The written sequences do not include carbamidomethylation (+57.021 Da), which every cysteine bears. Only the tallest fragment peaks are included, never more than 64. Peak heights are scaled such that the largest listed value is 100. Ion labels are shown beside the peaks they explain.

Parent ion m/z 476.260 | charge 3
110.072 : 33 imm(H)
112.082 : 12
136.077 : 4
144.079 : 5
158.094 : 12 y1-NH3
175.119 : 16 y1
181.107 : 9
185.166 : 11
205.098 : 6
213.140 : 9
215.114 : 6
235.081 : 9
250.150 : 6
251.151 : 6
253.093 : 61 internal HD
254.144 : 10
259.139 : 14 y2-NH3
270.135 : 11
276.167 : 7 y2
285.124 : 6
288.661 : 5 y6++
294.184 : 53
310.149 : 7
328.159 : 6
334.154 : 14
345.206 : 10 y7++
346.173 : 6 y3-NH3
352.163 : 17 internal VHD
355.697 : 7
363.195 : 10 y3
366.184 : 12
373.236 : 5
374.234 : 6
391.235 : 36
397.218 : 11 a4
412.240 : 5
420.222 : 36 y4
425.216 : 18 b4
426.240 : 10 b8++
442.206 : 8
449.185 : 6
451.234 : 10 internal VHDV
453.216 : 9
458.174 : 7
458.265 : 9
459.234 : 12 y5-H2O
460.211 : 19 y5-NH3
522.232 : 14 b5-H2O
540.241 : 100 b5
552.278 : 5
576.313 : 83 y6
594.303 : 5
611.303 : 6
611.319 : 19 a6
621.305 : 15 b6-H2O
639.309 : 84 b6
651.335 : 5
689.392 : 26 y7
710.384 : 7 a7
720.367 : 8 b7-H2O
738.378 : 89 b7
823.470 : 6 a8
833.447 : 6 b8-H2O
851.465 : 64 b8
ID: STVHDVVLVGGSTR
Match confidence: favoured, 75%
Could also be: SSIHDVVLVGGSTR (outside chance, 15%)
Measured neutral mass: 1425.758 Da

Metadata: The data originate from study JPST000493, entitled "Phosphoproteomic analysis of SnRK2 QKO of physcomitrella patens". Sample details: organism: Physcomitrella patens. Proteins were digested with trypsin. Acquisition was done on TripleTOF 5600.